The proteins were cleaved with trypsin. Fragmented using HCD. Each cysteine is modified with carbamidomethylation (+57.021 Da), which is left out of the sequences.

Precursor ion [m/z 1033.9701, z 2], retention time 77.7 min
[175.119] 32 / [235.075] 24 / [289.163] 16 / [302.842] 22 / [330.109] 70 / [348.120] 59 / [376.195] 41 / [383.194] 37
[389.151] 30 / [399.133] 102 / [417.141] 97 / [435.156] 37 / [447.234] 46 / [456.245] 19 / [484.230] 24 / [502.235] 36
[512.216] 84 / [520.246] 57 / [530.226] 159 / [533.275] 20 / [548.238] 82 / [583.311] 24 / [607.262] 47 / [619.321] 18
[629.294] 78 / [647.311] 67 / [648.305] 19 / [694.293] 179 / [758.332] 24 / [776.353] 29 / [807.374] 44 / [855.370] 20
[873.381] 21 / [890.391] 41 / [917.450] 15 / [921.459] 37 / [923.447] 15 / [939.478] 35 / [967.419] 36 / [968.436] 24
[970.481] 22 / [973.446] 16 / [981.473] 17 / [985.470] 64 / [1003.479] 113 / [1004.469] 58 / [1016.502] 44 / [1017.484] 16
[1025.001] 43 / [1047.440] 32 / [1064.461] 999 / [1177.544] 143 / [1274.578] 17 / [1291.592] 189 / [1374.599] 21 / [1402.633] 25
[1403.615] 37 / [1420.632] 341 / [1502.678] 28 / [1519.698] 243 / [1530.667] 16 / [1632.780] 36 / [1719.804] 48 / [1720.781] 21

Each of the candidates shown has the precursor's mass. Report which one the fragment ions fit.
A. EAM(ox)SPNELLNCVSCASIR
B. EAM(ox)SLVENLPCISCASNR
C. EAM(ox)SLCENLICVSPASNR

Option B: EAM(ox)SLVENLPCISCASNR. For the b and y ions, the match counts are 6 for A, 22 for B and 12 for C.

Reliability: 99%
Assigned peaks:
y1	175.12
internal-M(ox)S	235.08
y2	289.16
b3-H2O	330.11
b3	348.12
y3	376.20
b4-H2O	417.14
b4	435.16
y4	447.23
internal-LVEN	456.25
a5	520.25
b5-H2O	530.23
b5	548.24
b6-CH4SO	583.31
y5	607.26
b6-H2O	629.29
b6	647.31
y6	694.29
b7-H2O	758.33
b7	776.35
y7	807.37
b8	890.39
b9-CH4SO	939.48
y8	967.42
b9-H2O	985.47
b9	1003.48
y9-NH3	1047.44
y9	1064.46
y10	1177.54
y11-NH3	1274.58
y11	1291.59
y12-H2O	1402.63
y12-NH3	1403.62
y12	1420.63
y13-NH3	1502.68
y13	1519.70
y14	1632.78
y15	1719.80